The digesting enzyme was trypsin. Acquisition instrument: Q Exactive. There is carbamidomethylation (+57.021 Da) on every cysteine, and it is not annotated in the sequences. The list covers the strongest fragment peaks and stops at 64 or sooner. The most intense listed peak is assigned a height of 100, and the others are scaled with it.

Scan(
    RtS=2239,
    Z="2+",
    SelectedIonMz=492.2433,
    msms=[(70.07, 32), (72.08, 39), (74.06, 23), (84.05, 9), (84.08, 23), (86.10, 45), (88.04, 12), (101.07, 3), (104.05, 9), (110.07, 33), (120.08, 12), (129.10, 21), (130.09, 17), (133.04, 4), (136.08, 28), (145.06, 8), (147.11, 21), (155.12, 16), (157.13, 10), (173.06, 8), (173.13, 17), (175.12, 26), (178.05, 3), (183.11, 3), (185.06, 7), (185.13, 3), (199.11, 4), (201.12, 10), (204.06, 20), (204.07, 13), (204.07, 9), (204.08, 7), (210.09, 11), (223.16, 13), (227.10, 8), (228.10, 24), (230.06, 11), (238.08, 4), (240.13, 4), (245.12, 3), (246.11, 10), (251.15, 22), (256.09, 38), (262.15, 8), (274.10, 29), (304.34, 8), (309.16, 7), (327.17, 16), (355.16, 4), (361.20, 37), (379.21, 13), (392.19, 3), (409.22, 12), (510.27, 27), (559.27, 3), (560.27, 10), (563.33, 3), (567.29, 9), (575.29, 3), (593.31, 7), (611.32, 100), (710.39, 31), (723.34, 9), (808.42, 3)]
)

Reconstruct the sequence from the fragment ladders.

Precursor (2+) at m/z 492.2433: neutral mass 982.472 Da.

The y ions, taken from the C-terminus, build up from water plus a proton (19.018):
y1 175.12: +156.10 = R
y2 262.15: +87.03 = S
y3 409.22: +147.07 = F
y4 510.27: +101.05 = T
y5 611.32: +101.05 = T
y6 710.39: +99.07 = V
The gap from the last y ion to the whole peptide (MH+) is 273.09, which corresponds to an unassigned stretch

Starting from a proton (1.007), the b series reads from the N-terminus:
b2 173.06: +172.05 = tentatively D + G, order unknown
b3 274.10: +101.04 = T

That gives {172.05}TVTTFSR; these steps do not settle the rest.

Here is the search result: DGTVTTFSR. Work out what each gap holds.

DG weighs 172.048, for the gap of 172.05.
Its calculated mass is 982.472 Da, and the precursor gives 982.472.

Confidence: 99%
Marked peaks: 72.08 -> Imm-V | 74.06 -> Imm-T | 88.04 -> a1 | 120.08 -> Imm-F | 145.06 -> a2 | 173.06 -> b2 | 175.12 -> y1 | 245.12 -> y2-NH3 | 246.11 -> a3 | 256.09 -> b3-H2O | 262.15 -> y2 | 274.10 -> b3 | 355.16 -> b4-H2O | 392.19 -> y3-NH3 | 409.22 -> y3 | 510.27 -> y4 | 593.31 -> y5-H2O | 611.32 -> y5 | 710.39 -> y6